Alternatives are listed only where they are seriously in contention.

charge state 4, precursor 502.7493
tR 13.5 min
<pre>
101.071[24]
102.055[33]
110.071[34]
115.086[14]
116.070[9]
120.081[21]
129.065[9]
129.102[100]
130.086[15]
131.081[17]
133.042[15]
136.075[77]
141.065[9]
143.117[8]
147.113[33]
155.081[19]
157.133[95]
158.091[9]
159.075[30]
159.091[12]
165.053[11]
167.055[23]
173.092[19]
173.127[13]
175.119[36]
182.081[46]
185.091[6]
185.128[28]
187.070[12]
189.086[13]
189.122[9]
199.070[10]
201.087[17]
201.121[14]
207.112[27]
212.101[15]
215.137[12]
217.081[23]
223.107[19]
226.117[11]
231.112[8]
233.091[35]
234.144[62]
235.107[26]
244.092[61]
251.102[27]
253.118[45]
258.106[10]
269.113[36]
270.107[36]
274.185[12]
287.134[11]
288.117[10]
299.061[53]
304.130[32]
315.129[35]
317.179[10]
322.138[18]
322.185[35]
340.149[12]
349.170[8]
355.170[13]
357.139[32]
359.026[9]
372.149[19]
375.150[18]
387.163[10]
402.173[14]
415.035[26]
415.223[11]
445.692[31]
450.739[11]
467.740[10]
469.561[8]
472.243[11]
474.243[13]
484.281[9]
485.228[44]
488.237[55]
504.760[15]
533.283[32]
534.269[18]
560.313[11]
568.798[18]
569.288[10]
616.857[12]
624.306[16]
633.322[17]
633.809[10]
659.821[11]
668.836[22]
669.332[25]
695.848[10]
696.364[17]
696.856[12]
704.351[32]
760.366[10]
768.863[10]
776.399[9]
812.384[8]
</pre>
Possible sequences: {"AIEASEAAEQGRPPEHTSK": 0.99}
Mods: none
Molecular formula: C83H134N26O32
Precursor error: +1.2 ppm
Explained intensity: 34%
Order not fixed by the main ion series: A1-I2, E3-A4, E6-A7, G11-P14, H16-T17
Peak labels: 101.07 immonium Q, 102.06 immonium E, 110.07 immonium H, 129.10 y1-H2O, 130.09 y1-NH3, 147.11 y1, 157.13 a2, 158.09 y4+++, 185.13 b2, 234.14 y2, 270.11 internal EAS-H2O, 288.12 internal EAS, 315.13 internal EQG, 317.18 y3-H2O, 467.74 y8-NH3++, 472.24 b5, 504.76 y9++, 568.80 y10++, 624.31 y11-H2O++, 633.32 y11++, 659.82 y12-H2O++, 668.84 y12++, 669.33 y12++ iso1, 695.85 y13-NH3++, 704.35 b14++, 760.37 b15-NH3++, 768.86 b15++, 812.38 y15++

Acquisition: Sample from Homo sapiens. Sample conditions: material: ejaculated spermatozoa. The data were collected using HCD fragmentation.